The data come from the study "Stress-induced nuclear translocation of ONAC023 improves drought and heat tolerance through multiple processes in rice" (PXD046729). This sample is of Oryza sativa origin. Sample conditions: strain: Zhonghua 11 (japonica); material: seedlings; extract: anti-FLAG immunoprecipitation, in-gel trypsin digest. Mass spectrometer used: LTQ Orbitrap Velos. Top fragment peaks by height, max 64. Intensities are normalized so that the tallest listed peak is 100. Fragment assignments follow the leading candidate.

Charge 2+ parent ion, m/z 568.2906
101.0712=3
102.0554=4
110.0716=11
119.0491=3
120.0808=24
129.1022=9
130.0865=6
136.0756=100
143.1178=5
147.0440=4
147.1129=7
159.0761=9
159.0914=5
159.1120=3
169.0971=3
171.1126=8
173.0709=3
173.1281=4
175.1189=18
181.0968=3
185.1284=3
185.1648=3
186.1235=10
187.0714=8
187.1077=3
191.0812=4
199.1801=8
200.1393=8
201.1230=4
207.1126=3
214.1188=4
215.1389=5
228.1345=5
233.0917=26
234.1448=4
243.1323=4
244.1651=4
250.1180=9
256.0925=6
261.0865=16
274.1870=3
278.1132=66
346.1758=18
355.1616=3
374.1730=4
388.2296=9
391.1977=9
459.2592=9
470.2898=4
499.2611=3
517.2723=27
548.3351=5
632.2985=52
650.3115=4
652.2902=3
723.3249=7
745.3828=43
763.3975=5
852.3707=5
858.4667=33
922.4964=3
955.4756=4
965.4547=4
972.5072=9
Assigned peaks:
175.1189 y1 +R
274.1870 y2 +V
388.2296 y3 +N
517.2723 y4 +E
632.2985 y5 +D
745.3828 y6 +I
228.1345 b2 +K[+42.0106]G
391.1977 b3 +Y
499.2611 y4-18
374.1730 b3-17
143.1178 a1
200.1393 a2
186.1235 internal NV-28
214.1188 internal NV
102.0554 imm E
136.0756 imm Y
What it could be:
- K[+42.0106]GYIDENVR: very strong
PTMs: acetylation on K1 | Molecular formula: C49H78N14O17 | Monoisotopic mass: 1134.5669 Da | Error: -0.3 ppm | Share of listed intensity explained: 43% | Residues the ladder does not order: K1-G2